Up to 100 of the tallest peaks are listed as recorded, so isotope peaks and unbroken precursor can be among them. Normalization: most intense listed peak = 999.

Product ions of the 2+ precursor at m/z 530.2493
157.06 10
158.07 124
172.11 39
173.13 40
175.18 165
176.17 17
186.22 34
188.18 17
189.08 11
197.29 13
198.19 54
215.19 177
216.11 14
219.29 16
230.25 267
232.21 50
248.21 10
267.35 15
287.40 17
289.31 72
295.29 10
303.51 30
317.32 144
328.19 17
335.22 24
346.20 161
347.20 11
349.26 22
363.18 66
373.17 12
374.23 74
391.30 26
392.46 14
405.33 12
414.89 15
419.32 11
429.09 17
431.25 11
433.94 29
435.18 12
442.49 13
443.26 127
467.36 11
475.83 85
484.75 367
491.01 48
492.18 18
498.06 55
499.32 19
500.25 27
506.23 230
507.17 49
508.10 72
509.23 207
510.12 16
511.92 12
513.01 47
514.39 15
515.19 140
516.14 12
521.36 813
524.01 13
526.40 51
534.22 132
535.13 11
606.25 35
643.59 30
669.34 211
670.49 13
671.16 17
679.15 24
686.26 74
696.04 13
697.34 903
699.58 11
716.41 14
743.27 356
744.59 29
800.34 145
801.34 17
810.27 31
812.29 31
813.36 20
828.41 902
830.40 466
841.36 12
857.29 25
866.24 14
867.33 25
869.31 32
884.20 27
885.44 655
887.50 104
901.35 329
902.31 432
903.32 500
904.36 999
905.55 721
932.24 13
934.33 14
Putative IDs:
- [TMT6plex]-SGC[Carbamidomethyl]YMGR (0.99)
Error: +0.0 ppm; Share of listed intensity explained: 48%; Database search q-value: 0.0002; Organism: Paratrimastix pyriformis
Peak assignments: b4 697.34, b5 828.41, p-H2O++ 521.36, b6 885.44, y6 743.27, a3 506.23, y5-NH3 or a4 669.34, y4-NH3 509.23, y2-NH3 215.19, y1 175.18, y3-NH3 or a2 346.20, b1 317.32, b3 534.22, y1-NH3 158.07, b2 374.23, y5 686.26, a1 289.31, y3 363.18, y4 526.40, y2 232.21, b6-H2O 867.33, y4-NH3 M+1 510.12, b3 M+1 535.13

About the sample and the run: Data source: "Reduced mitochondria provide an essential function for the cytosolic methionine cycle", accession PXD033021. The sample material stems from Paratrimastix pyriformis. Recorded for this sample: material: cells; tmt channels: differential centrifugation subcellular fractions (LOPIT). Proteins were subjected to digestion with trypsin. Instrument used: Orbitrap Fusion. Fragmentation used: CID. Fragments were measured at unit resolution, so match them within 0.5 m/z.